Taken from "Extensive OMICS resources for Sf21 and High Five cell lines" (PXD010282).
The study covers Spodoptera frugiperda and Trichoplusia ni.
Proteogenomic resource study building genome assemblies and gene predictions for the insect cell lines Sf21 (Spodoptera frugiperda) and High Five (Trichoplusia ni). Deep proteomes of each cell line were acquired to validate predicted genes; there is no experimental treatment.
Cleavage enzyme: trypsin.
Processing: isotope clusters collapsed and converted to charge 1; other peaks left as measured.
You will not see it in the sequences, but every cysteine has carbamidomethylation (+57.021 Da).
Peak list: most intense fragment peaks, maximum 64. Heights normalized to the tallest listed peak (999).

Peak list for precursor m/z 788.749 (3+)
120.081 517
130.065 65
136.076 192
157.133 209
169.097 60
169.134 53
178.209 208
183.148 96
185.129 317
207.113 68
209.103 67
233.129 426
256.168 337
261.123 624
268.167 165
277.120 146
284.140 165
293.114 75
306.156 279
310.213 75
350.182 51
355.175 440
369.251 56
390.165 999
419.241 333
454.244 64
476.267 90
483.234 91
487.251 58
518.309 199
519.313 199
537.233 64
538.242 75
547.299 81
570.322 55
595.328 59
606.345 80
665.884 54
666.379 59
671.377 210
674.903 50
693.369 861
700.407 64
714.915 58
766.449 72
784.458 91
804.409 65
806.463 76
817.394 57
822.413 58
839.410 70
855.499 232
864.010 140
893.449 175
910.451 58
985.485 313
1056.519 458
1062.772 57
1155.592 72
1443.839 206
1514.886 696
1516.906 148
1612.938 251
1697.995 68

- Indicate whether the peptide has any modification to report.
  No, none.

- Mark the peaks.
  - y3, 355.175
- y4, 483.234
- y6, 693.369
- y7, 822.413
- y8, 985.485
- y9, 1056.519
- y10, 1155.592
- b2, 185.129
- b3, 256.168
- b4, 369.251
- b8, 671.377
- b9, 784.458
- b10, 855.499
- y7-18, 804.409
- b9-18, 766.449
- a2, 157.133
- internal YEP, 390.165
- internal PIQH, 476.267
- internal PIQHA, 547.299
- imm Y, 136.076

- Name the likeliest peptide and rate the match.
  {"AIALSGSALAPWAVAYEPIQHAQ": "99%"}